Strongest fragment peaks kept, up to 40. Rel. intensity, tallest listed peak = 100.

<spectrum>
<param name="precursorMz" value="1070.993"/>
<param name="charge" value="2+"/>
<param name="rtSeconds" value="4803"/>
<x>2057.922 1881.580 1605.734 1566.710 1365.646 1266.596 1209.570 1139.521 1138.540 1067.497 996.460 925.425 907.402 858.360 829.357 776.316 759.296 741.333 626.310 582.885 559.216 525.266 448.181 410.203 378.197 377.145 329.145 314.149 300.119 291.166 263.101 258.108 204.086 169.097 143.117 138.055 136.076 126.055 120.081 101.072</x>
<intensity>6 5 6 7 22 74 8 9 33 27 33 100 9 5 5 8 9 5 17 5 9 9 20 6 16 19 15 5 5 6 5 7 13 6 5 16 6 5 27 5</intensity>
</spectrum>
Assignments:
y_3 +SGK 291.166
y_4 +S 378.197
y_5 +F 525.266
y_6 +T 626.310
y_7 +D 741.333
y_9 +PS 925.425
y_10 +A 996.460
y_11 +A 1067.497
y_12 +A 1138.540
y_13 +A 1209.570
y_14 +G 1266.596
y_15 +V 1365.646
b_2 +FD 263.101
b_3 +N 377.145
b_4 +A 448.181
b_7 +QEA 776.316
y_9-H2O 907.402
b_5-NH3 559.216
b_7-NH3 759.296
b_8-NH3 858.360
int(AP) 169.097
int(QE) 258.108
int(PSD) 300.119
int(AQE) 329.145
immonium Q 101.072
immonium F 120.081
Peptide call: FDNAQEAVGAAAAPSDTFSSGK
Estimated confidence: confident
Mods: none
Chemical formula: C91H137N25O35
Theoretical neutral mass: 2139.9709 Da
Matched intensity: 83%
Bond coverage: 15 of 21
Protein: Uncharacterized protein (D9Q98_000954, A0A9D4U0D2)
Residues: 73-94
Protein's organism: Chlorella vulgaris
Residues whose order the peaks leave open: F1-D2, Q5-A7, P14-S15, S20-K22

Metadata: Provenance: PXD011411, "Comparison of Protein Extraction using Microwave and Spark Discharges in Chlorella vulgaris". Sample: Chlorella vulgaris. Recorded for this sample: material: whole cells; treatment: spark discharge; extract: pellet; time: directly processed. The digesting enzyme was trypsin. Spectra were acquired by HCD fragmentation; the instrument was Q Exactive.